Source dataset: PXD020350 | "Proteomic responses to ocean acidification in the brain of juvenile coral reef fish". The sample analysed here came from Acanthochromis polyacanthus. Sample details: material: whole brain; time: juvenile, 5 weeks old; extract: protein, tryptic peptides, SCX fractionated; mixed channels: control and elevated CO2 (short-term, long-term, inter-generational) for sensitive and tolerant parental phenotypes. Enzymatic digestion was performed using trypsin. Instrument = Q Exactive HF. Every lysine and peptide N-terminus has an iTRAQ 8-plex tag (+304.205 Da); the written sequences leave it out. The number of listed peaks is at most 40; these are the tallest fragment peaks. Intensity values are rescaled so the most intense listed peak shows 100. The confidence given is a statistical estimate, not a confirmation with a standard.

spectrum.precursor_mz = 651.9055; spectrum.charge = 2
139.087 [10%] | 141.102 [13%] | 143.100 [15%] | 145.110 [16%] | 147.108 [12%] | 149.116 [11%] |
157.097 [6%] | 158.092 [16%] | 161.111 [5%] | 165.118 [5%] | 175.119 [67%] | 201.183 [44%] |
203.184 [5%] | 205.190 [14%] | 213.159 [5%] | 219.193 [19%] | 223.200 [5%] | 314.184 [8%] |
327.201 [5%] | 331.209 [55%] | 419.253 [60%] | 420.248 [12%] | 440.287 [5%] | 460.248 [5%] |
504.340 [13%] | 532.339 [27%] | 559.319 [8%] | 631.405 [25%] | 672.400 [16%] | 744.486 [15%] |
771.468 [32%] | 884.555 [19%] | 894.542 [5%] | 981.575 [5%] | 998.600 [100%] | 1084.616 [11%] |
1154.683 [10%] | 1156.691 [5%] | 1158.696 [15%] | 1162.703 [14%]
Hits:
1) NIVLVEGVR	almost certain
PTMs: only the fixed ones
Elemental formula: C51[13C]7H103N16[15N]O16
Calculated monoisotopic mass: 1301.7974 Da
Precursor mass error: -0.7 ppm
Share of listed intensity explained: 51%
Order not fixed by the main ion series: G7-V8
Fragment matches:
139.087 [10%] [unknown] | 141.102 [13%] [unknown] | 143.100 [15%] [unknown] | 145.110 [16%] [unknown] | 147.108 [12%] [unknown] | 149.116 [11%] [unknown] |
157.097 [6%] [internal-GV] | 158.092 [16%] [y1-17] | 161.111 [5%] [unknown] | 165.118 [5%] [unknown] | 175.119 [67%] [y1] | 201.183 [44%] [unknown] |
203.184 [5%] [unknown] | 205.190 [14%] [unknown] | 213.159 [5%] [internal-IV] | 219.193 [19%] [unknown] | 223.200 [5%] [unknown] | 314.184 [8%] [y3-17] |
327.201 [5%] [unknown] | 331.209 [55%] [y3] | 419.253 [60%] [b1] | 420.248 [12%] [unknown] | 440.287 [5%] [unknown] | 460.248 [5%] [y4] |
504.340 [13%] [a2] | 532.339 [27%] [b2] | 559.319 [8%] [y5] | 631.405 [25%] [b3] | 672.400 [16%] [y6] | 744.486 [15%] [b4] |
771.468 [32%] [y7] | 884.555 [19%] [y8] | 894.542 [5%] [unknown] | 981.575 [5%] [unknown] | 998.600 [100%] [unknown] | 1084.616 [11%] [unknown] |
1154.683 [10%] [unknown] | 1156.691 [5%] [unknown] | 1158.696 [15%] [unknown] | 1162.703 [14%] [unknown]